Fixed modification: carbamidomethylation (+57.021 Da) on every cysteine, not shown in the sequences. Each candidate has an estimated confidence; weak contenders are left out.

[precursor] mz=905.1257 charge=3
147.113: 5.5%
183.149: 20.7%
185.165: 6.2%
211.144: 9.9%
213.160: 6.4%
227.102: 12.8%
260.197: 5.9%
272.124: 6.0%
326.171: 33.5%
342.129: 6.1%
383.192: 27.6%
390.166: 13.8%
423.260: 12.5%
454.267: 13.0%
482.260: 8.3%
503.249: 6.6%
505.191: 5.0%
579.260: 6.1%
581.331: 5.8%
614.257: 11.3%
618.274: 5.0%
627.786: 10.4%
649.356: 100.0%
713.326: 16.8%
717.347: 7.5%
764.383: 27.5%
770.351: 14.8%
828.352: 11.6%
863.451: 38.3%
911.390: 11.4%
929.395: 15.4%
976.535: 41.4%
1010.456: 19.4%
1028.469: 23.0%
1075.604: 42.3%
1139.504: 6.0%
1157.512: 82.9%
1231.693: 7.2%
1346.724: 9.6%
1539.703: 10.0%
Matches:
* DFVDHVDTVEPIDGVVLVDPEYLK	confident
PTMs: none | Molecular formula: C124H189N27O41 | Mass error: +0.7 ppm | Observed mass: 2712.355 Da
Interpreted peaks:
147.113: 5.5% "y1"
183.149: 20.7% "PI-CO internal"
185.165: 6.2% "VL-CO internal"
211.144: 9.9% "PI internal"
213.160: 6.4% "VL internal"
227.102: 12.8% "EP internal"
260.197: 5.9% "y2"
272.124: 6.0% "DGV internal"
326.171: 33.5% "VEP internal"
342.129: 6.1% "DPE internal"
383.192: 27.6% "PIDG internal"
390.166: 13.8% "PEY internal"
423.260: 12.5% "y3"
454.267: 13.0% "?"
482.260: 8.3% "PIDGV internal"
503.249: 6.6% "PEYL internal"
505.191: 5.0% "DPEY internal"
579.260: 6.1% "b10++"
581.331: 5.8% "PIDGVV internal"
614.257: 11.3% "b5"
618.274: 5.0% "?"
627.786: 10.4% "b11++"
649.356: 100.0% "y5"
713.326: 16.8% "b6"
717.347: 7.5% "?"
764.383: 27.5% "y6"
770.351: 14.8% "b14++"
828.352: 11.6% "b7"
863.451: 38.3% "y7"
911.390: 11.4% "b8-H2O"
929.395: 15.4% "b8"
976.535: 41.4% "y8"
1010.456: 19.4% "b9-H2O"
1028.469: 23.0% "b9"
1075.604: 42.3% "y9"
1139.504: 6.0% "b10-H2O"
1157.512: 82.9% "b10"
1231.693: 7.2% "y11"
1346.724: 9.6% "y12"
1539.703: 10.0% "b14"

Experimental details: Sample conditions: run type: standard. The fragmentation method was HCD. Material: synthetic peptides.